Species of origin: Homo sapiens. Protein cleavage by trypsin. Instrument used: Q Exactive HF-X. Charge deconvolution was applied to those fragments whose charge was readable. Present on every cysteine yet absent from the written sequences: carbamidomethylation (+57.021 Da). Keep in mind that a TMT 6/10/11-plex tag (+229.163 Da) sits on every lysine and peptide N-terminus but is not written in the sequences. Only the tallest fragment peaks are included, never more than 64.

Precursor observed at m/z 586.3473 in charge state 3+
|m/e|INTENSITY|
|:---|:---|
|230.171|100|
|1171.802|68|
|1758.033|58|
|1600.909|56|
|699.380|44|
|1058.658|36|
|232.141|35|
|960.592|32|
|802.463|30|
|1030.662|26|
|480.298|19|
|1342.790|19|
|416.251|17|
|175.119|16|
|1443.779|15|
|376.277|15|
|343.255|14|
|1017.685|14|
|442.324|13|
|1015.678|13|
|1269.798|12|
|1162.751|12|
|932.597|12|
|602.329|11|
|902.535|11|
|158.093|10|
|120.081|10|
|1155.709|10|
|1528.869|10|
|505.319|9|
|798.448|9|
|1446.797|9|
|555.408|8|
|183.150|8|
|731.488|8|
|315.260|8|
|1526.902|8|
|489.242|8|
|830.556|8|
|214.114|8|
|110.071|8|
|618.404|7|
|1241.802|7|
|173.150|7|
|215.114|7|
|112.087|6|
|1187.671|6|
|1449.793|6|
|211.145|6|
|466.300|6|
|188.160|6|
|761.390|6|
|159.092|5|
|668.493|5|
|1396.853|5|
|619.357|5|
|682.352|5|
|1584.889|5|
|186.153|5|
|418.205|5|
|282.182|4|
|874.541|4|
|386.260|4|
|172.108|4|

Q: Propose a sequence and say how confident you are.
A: WWKVPLAGEGR (prob. 0.99)

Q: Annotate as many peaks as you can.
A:
ion	m/z
y1	175.119
y2	232.141
y4	418.205
y5	489.242
y7	699.380
y8	798.448
b1	416.251
b2	602.329
b3++	480.298
b4	1058.658
b5	1155.709
b8	1396.853
y1-NH3	158.093
y2-NH3	215.114
y7-NH3	682.352
a4	1030.662
int PLA	282.182
imm(R-NH3)	112.087
imm(W)	159.092
tag ion	230.171

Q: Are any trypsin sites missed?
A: Yes, 1: after K3.

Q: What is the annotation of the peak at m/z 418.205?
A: mz=418.205; ion=y4; description=the last 4 residues (GEGR), charge 1+

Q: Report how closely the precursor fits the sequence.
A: The error is +0.6 ppm, given a calculated m/z of 586.3469.

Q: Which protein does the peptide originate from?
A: Large ribosomal subunit protein bL9m (MRPL9, Q9BYD2), residues 59 to 69.